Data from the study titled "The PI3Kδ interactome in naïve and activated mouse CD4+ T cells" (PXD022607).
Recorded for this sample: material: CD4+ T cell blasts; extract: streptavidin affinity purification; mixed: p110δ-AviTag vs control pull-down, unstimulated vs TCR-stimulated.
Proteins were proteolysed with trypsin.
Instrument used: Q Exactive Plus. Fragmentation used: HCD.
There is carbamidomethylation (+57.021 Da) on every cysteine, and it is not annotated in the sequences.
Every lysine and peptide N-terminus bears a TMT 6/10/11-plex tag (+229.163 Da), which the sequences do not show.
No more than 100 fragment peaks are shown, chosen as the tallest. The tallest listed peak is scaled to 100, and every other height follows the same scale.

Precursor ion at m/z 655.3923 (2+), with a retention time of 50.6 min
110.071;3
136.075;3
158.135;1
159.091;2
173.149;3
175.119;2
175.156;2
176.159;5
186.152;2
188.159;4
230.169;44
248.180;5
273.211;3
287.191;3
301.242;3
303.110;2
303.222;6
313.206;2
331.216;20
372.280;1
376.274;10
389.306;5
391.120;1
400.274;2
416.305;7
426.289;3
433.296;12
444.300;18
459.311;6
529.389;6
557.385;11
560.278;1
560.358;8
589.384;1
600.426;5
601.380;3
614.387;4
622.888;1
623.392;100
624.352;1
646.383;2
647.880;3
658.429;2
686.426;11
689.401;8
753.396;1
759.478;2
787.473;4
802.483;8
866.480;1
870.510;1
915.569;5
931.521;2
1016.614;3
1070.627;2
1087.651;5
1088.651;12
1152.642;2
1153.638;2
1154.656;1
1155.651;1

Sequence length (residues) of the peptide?
Length: 7 residues.

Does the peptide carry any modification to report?
Yes. What should be reported: oxidation on M6.

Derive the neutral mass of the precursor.
1308.770 Da, the result of (m/z minus 1.00728) times 2.

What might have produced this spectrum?
  TIIETM(+15.99)K (99%)

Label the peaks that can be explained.
623.392	p-CH4SO++
230.169	cleaved tag
331.216	b1
444.300	b2
557.385	b3
686.426	b4
376.274	y1
802.483	y5-CH4SO
560.358	y3-CH4SO
689.401	y4-CH4SO
416.305	a2
459.311	y2-CH4SO
303.222	a1
529.389	a3
915.569	y6-CH4SO
787.473	b5
426.289	b2-H2O
759.478	a5
658.429	a4
646.383	p-H2O++
753.396	y4
866.480	y5
624.352	y3
870.510	b6-CH4SO

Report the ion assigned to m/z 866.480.
The peak at m/z 866.480 belongs to y5, i.e. the last 5 residues (IETMK), charge 1+.

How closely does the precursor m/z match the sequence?
The calculated m/z comes out at 655.3937, for an error of -2.2 ppm.

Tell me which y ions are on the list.
y1, y3, y4 and y5.